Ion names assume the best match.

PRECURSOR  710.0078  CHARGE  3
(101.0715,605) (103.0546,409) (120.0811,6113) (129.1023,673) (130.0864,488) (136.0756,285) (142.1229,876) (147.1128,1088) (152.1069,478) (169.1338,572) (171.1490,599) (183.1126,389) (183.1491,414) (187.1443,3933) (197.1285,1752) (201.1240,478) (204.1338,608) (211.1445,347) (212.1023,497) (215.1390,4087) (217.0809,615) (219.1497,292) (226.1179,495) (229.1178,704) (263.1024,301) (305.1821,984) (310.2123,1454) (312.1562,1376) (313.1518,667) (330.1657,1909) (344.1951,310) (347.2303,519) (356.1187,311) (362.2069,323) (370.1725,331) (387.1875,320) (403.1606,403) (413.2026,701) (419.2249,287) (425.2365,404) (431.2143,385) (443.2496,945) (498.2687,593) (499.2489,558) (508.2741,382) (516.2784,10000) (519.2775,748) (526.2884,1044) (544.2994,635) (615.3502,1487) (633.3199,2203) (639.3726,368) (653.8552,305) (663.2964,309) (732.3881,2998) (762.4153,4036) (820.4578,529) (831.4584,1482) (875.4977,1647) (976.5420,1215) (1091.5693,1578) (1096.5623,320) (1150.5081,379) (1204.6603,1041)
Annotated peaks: 147.1128 y1 +K, 347.2303 y3 +SI, 519.2775 y5 +GD, 633.3199 y6 +N, 732.3881 y7 +V, 831.4584 y8 +V, 263.1024 b2 +FD, 663.2964 b6, 129.1023 y1-H2O, 130.0864 y1-NH3, 403.1606 b4-H2O, 312.1562 int(EVT-H2O), 330.1657 int(EVT), 387.1875 int(DGTI), 120.0811 imm. F
Best candidate: FDGTIEVTDDGFVVNGDSIK 90%
PTMs: none
Molecular formula: C93H142N22O35
Calculated mass: 2127.0008 Da
Share of listed intensity explained: 29%
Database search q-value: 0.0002
Neutral mass: 2127.002 Da
Likely also present: LTLDTIFVPNTGK (2+), giving 204.1338 y2, 215.1390 b2, 305.1821 y3, 419.2249 y4, 443.2496 b4, 516.2784 y5, 544.2994 b5, 615.3502 y6, 762.4153 y7, 875.4977 y8, 976.5420 y9, 1091.5693 y10, 1204.6603 y11

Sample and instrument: Digest: trypsin. Data were collected with HCD fragmentation on Q Exactive HF.